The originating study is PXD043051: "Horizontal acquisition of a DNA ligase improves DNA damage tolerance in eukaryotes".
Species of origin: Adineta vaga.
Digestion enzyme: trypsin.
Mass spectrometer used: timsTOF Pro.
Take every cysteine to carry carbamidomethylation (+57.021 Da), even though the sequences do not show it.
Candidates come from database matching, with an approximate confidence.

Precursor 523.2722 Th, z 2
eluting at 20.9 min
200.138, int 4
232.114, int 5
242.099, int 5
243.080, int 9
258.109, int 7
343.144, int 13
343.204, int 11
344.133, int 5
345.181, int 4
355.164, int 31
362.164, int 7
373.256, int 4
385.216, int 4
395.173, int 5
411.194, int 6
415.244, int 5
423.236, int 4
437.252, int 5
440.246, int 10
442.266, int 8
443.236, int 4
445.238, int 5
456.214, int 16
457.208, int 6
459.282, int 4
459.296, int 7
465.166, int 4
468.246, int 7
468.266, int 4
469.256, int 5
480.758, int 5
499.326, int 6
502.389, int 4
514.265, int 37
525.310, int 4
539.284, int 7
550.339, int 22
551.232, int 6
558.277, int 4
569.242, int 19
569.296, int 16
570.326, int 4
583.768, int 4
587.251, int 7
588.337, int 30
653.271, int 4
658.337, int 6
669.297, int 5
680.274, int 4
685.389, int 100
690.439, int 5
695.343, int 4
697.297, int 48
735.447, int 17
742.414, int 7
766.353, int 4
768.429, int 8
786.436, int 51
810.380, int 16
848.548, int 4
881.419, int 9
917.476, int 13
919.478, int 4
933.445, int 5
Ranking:
* QMTPEQIAK	0.99
PTMs: none; Formula: C44H76N12O15S; Precursor mass error: +2.4 ppm; Share of listed intensity explained: 64%; Bonds covered: 5 of 8; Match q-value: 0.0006; Precursor neutral mass: 1044.530 Da; Stretches of unproven order: Q6-K9
Fragment assignments:
- 459.296: y(4)
- 588.337: y(5)
- 685.389: y(6)
- 786.436: y(7)
- 917.476: y(8)
- 587.251: b(5)
- 200.138: y(2)-H2O
- 442.266: y(4)-NH3
- 570.326: y(5)-H2O
- 768.429: y(7)-H2O
- 242.099: b(2)-H2O
- 243.080: b(2)-NH3
- 343.144: b(3)-H2O
- 344.133: b(3)-NH3
- 569.242: b(5)-H2O
- 697.297: b(6)-H2O
- 810.380: b(7)-H2O
- 881.419: b(8)-H2O
- 232.114: a(2)
- 514.265: p-H2O++
- 258.109: internal EQ
- 355.164: internal PEQ
- 468.246: internal PEQI
- 539.284: internal PEQIA